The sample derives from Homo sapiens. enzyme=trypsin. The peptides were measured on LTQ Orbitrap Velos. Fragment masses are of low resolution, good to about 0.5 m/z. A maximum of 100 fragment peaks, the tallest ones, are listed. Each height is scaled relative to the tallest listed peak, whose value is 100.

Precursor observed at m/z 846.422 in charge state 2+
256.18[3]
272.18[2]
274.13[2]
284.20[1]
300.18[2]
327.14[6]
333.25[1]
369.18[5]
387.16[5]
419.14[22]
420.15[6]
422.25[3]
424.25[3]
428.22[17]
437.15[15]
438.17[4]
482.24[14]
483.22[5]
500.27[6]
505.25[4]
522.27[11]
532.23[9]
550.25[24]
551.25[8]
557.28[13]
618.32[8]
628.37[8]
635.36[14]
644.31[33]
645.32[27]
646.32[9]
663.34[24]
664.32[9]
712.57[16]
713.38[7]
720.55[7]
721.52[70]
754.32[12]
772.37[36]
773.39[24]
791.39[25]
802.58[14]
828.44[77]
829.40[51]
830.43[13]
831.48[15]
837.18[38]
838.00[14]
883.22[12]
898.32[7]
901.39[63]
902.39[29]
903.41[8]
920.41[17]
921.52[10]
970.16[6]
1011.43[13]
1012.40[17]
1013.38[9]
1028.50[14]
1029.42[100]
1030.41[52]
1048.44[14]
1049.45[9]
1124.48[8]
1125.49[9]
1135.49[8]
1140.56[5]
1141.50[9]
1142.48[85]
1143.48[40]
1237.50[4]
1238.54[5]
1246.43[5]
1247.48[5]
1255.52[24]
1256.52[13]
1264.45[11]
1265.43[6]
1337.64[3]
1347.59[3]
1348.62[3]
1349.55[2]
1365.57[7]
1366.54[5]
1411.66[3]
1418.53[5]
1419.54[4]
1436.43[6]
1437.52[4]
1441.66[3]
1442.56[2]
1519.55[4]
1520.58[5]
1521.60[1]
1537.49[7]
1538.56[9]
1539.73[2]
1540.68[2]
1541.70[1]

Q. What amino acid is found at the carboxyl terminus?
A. The residue is lysine (K).

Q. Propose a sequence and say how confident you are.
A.
#1 YSWLLQEQSETATK[Label:13C(6)15N(2)] [0.99]

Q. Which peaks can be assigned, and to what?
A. y9 at 1029.42 | y10 at 1142.48 | y12^2 at 721.52 | y8 at 901.39 | y9+i at 1030.41 | y10+i at 1143.48 | parent-H2O^2 at 837.18 | y7 at 772.37 | y6 at 644.31 | b6 at 791.39 | y11 at 1255.52 | b5 at 663.34 | b4 at 550.25 | b3-H2O at 419.14 | y9-NH3 at 1012.40 | b7 at 920.41 | y4 at 428.22 | y12-H2O^2 at 712.57 | b3 at 437.15 | a5 at 635.36 | b8 at 1048.44 | y11+i at 1256.52 | y9-H2O at 1011.43 | y5 at 557.28 | y7-H2O at 754.32 | a4 at 522.27 | b10 at 1264.45 | b7+i at 921.52 | b5+i at 664.32 | b4-H2O at 532.23 | y10-NH3 at 1125.49 | b8+i at 1049.45 | y9-NH3+i at 1013.38 | y10-H2O at 1124.48 | y11^2 at 628.37 | b4+i at 551.25 | b9 at 1135.49 | b11 at 1365.57 | y3 at 327.14 | b10+i at 1265.43 | b11+i at 1366.54 | b12-H2O at 1418.53 | b13-NH3 at 1520.58 | y11-NH3 at 1238.54 | b3+i at 438.17 | b11-NH3 at 1348.62 | y12 at 1441.66 | y2 at 256.18 | b11-H2O at 1347.59 | a11 at 1337.64 | y12+i at 1442.56 | b11-NH3+i at 1349.55 | b13-NH3+i at 1521.60

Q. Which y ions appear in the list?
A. y2, y3, y4, y5, y6, y7, y8, y9, y10, y11 and y12.